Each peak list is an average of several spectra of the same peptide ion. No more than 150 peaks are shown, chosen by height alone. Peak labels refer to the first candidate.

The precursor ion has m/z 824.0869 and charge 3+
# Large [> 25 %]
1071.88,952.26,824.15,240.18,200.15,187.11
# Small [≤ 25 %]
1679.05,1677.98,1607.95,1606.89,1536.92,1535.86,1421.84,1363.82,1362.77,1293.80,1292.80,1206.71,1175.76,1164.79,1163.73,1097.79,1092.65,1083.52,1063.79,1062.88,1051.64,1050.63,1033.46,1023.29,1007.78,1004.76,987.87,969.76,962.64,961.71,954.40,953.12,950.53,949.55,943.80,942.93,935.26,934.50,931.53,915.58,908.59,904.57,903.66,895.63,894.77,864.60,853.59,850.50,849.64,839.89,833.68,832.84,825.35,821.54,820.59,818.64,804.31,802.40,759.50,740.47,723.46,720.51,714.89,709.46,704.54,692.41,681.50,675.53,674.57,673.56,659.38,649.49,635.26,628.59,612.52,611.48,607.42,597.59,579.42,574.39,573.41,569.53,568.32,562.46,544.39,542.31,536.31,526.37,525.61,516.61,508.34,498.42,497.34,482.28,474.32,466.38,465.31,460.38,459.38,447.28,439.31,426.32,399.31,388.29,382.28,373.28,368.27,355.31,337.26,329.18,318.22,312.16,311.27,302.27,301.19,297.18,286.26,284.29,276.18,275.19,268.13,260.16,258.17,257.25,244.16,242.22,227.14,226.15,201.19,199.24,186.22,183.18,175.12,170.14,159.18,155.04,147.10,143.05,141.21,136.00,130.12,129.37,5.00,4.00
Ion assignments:
ion	m/z
y1 +K	147.10
y2 +K	275.19
y3 +L	388.29
y4 +A	459.38
y5 +D	574.39
y6 +V	673.56
y7 +F	820.59
y8 +E	949.55
y9 +T	1050.63
y10 +L	1163.73
y11 +E	1292.80
y12 +E	1421.84
y13 +N	1535.86
y14 +A	1606.89
y14 3+	536.31
y15 +A	1677.98
y16 2+ +Q	903.66
y17 2+ +P	952.26
y18 2+ +A	987.87
y20 2+ +PA	1071.88
y20 3+	714.89
b2 +AA	143.05
b3 +G	200.15
b4 +E	329.18
b5 +P	426.32
b6 +A	497.34
b7 +A	568.32
b10 +PQA	864.60
y2-H2O	257.25
y2-NH3	258.17
y8-H2O	931.53
a4	301.19
y4 iso1	460.38
y6 iso1	674.57
y7 iso1	821.54
y8 iso1	950.53
y9 iso1	1051.64
y11 iso1	1293.80
y13 iso1	1536.92
y14 iso1	1607.95
y15 iso1	1679.05
Proposed peptide: AAGEPAAPQAANEELTEFVDALKK (prob. 99%)
PTMs: none | Molecular formula: C108H172N28O38 | Calculated monoisotopic mass: 2469.2387 Da | Bonds covered: 22 of 23

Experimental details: Organism of origin: Zea mays. How were the ions fragmented? By HCD. Expect fragment mass errors of up to 0.5 m/z.